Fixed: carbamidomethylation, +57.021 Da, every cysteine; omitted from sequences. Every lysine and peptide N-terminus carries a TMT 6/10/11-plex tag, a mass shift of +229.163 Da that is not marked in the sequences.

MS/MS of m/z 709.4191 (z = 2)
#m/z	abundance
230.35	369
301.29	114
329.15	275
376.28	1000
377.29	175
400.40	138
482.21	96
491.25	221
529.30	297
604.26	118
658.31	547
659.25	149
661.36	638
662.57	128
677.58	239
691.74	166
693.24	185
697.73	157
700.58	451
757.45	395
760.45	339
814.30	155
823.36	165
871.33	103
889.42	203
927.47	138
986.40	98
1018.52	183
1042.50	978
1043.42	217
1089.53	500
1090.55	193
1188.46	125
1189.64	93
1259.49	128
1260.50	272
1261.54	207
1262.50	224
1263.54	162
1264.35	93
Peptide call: VAEQ(deam)VGIDK
Estimated confidence: secure, 99%
Elemental formula: C57[13C]8H110N12[15N]2O20
Precursor mass error: +0.5 ppm
Explained intensity: 71%
Fragment matches: {"y1": 376.28, "b8": 1042.50, "y4": 661.36, "b4": 658.31, "y8": 1089.53, "precursor-18^2": 700.58, "b5": 757.45, "y5": 760.45, "b3": 529.30, "b1": 329.15, "y2": 491.25, "b8 M+1": 1043.42, "y6": 889.42, "y8 M+1": 1090.55, "y7": 1018.52, "y1 M+1": 377.29, "b6": 814.30, "b4 M+1": 659.25, "b7": 927.47, "b2": 400.40, "y3": 604.26, "a1": 301.29}

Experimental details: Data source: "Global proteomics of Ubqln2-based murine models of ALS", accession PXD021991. The study's record names Homo sapiens and Mus musculus. Experimental condition: material: hippocampus; tmt channels: Ubqln2 knockout and wild type littermates mixed; method: TMT10-plex SPS-MS3, Orbitrap Fusion; fraction: 3. For digestion, trypsin was used. The data were collected using CID fragmentation. Fragment tolerance: 0.5 m/z.